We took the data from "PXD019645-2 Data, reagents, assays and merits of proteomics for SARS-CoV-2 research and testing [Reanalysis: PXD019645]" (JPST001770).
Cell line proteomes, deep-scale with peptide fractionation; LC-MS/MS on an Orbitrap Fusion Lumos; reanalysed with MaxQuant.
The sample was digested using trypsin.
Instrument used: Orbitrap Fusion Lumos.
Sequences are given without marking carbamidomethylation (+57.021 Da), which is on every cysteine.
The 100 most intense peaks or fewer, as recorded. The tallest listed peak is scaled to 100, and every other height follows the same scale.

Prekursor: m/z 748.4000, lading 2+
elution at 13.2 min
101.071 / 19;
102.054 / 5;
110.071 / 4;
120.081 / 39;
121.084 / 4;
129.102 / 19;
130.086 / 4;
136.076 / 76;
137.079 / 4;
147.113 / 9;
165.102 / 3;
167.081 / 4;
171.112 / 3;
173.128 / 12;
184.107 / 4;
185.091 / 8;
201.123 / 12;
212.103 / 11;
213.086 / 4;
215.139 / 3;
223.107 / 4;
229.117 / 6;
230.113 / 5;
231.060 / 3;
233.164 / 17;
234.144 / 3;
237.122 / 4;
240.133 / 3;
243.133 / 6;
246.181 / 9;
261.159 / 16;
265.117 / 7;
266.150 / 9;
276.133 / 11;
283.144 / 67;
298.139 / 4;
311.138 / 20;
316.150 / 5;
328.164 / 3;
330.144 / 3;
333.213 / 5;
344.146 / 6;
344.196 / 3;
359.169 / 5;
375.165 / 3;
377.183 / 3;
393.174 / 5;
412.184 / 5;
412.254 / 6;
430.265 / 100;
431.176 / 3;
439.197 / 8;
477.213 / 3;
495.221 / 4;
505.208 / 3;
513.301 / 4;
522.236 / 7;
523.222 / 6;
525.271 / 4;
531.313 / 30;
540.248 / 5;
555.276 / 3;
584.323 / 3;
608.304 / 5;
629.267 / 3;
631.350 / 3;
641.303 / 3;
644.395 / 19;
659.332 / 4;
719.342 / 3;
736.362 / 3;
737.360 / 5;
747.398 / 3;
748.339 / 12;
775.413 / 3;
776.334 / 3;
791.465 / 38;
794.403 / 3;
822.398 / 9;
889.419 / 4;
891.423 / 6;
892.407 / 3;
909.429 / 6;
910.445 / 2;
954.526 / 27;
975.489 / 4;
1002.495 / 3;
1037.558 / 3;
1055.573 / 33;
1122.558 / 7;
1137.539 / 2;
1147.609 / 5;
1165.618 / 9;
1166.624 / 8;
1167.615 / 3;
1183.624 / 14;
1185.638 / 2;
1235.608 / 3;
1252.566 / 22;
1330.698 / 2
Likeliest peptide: IFLFDTQHFISK
Estimated probability: 45%
Lower-ranked matches: IFLFDTQHFLSK, 45%
Mass alone cannot separate the I and L versions.
Measured neutral mass: 1494.785 Da
Ion assignments (best match):
y1	147.113
y2	234.144
y5	631.350
y8	975.489
y9	1122.558
b2	261.159
b8	1002.495
y1-H2O	129.102
y1-NH3	130.086
a2	233.164
Imm-Q	101.071
Imm-H	110.071
Imm-F	120.081
Imm-F iso1	121.084